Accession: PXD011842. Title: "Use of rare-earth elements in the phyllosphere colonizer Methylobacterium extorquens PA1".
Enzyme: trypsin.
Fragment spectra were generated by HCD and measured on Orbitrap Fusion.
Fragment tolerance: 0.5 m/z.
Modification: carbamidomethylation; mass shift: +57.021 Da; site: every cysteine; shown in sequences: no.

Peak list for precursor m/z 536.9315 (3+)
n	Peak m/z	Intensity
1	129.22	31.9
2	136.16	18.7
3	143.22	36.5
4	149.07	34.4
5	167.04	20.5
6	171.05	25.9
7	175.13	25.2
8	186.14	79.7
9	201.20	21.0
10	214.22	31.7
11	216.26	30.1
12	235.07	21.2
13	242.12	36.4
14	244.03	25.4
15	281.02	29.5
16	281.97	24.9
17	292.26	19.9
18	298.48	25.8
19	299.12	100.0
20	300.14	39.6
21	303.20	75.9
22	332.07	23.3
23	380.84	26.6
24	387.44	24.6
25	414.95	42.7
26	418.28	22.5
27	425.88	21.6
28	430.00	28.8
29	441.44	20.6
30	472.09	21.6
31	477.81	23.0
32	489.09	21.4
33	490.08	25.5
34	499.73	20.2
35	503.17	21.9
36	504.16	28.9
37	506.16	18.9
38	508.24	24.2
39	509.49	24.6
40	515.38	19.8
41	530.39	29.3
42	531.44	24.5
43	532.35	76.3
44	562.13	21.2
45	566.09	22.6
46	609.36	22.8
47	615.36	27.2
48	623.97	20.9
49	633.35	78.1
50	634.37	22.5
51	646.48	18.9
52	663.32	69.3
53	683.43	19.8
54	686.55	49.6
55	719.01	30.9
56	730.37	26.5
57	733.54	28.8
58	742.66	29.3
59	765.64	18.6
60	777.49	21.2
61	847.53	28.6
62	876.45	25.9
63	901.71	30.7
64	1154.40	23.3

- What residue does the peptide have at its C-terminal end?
  Arginine, R.

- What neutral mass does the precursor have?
  The m/z less the proton mass (1.00728), all multiplied by 3, is 1607.773 Da.

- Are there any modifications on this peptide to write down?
  None.

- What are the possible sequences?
  NVLKYDNVMNDQR (0.99)

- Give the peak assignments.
  imm. Y 136.16, y1+ 175.13, a2+ 186.14, b2+ 214.22, y2+ 303.20, y3+ 418.28, y4+ 532.35, y5+ 663.32, b6+ 733.54, b7+ 847.53, y7+ 876.45

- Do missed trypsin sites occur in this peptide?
  Missed cleavages: 1; C-terminal to K4.

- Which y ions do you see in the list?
  y1, y2, y3, y4, y5 and y7.

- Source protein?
  Protein translocase subunit SecA (secA, B7KUB4), residues 677 to 689.